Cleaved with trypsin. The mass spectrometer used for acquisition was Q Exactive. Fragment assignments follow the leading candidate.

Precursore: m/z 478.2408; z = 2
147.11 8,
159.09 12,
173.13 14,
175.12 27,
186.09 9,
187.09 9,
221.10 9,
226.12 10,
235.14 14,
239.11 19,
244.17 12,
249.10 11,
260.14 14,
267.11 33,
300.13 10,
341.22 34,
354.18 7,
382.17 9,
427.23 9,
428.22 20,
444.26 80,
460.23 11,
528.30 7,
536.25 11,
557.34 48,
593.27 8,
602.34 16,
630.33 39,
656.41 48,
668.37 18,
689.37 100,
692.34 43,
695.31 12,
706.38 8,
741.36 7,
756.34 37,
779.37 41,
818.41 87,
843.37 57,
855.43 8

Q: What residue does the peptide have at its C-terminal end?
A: Arginine (R).

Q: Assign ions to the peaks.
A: 175.12 is y1 +R; 602.34 is y4 +WLQ; 689.37 is y5 +S; 818.41 is y6 +E; 267.11 is b2 +HE; 249.10 is b2-H2O; 239.11 is a2

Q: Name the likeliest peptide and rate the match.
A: HESWLQR
Chance of being right: 98%
Lower-ranked matches: none found
Probably mixed in: GGGQVIPTAR, charge 2, m/z 478.27; its peaks: 300.13 is b4; 444.26 is y4; 557.34 is y5; 656.41 is y6